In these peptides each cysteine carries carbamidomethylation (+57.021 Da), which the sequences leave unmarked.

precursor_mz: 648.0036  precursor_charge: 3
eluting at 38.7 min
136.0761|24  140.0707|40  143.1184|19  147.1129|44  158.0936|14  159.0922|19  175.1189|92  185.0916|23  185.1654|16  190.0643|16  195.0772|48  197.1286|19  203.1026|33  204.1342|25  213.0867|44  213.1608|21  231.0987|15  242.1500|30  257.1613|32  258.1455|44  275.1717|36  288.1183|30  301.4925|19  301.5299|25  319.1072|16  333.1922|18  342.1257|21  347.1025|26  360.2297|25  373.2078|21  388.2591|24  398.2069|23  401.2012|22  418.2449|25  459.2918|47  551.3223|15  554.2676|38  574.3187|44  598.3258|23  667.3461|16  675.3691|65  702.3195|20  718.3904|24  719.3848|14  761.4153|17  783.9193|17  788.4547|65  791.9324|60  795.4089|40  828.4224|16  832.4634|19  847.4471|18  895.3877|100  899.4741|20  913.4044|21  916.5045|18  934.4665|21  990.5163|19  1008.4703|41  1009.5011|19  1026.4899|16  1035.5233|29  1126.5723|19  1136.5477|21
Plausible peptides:
1. ETEPGRGGEIQLTDALQK - near certain, 99%
Modifications: none
Formula: C81H136N24O31
Monoisotopic mass: 1940.9803 Da
Precursor error: +4.4 ppm
Intensity explained: 51%
From protein: UTP--glucose-1-phosphate uridylyltransferase (galU, A0ABY6I6N6)
Protein's organism: Streptomyces peucetius
Observed mass: 1940.989 Da
Stretches of unproven order: E1-T2, P4-E9
Ions assigned: 147.1129 is y(1), 203.1026 is a(2), 213.0867 is b(2)-H2O, 231.0987 is b(2), 242.1500 is internal IQ, 257.1613 is y(2)-H2O, 258.1455 is y(2)-NH3, 275.1717 is y(2), 288.1183 is internal TDA, 342.1257 is b(3)-H2O, 388.2591 is y(3), 401.2012 is internal LTDA, 459.2918 is y(4), 554.2676 is internal PGRGGE, 574.3187 is y(5), 675.3691 is y(6), 788.4547 is y(7), 791.9324 is y(15)^2, 847.4471 is y(16)-H2O^2, 895.3877 is b(9)-H2O, 899.4741 is y(8)-NH3, 913.4044 is b(9), 916.5045 is y(8), 1008.4703 is b(10)-H2O, 1026.4899 is b(10), 1136.5477 is b(11)-H2O

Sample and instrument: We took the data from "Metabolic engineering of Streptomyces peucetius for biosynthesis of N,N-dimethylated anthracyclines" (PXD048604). Biological source: Streptomyces peucetius subsp. caesius. The protease here was trypsin. Measured on Q Exactive HF (HCD).